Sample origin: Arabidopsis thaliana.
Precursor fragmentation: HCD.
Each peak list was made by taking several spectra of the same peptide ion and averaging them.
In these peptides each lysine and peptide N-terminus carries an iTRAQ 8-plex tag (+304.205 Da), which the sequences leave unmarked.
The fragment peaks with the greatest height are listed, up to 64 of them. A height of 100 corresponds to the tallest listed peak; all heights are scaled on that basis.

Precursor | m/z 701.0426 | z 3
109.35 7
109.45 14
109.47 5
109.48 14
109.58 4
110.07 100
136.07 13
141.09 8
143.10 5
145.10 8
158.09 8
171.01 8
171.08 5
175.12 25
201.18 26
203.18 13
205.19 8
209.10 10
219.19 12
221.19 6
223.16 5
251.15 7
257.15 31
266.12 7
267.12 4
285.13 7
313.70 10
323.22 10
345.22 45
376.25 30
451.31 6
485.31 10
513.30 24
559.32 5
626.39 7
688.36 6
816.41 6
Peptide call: AHLLFDFHQEVDGLR
Assignment confidence: very high, 99%
Molecular formula: C89[13C]7H145N26[15N]O26
Intensity explained: 64%
Backbone bonds with an ion: 8 of 14
Source protein: Adenylosuccinate synthetase, chloroplastic (PURA, Q96529)
Protein positions: 169-183
Order taken from the database: L4-H8, V11-D12, G13-L14
Labelled peaks: 110.07 -> imm(H), 158.09 -> y(1)-NH3, 175.12 -> y(1), 223.16 -> int HL-CO, 251.15 -> int HL, 257.15 -> b(2) 2+, 266.12 -> int HQ, 285.13 -> int FH, 313.70 -> b(3) 2+, 345.22 -> y(3), 376.25 -> b(1), 485.31 -> a(2), 513.30 -> b(2), 559.32 -> y(5), 626.39 -> b(3), 688.36 -> y(6), 816.41 -> y(7)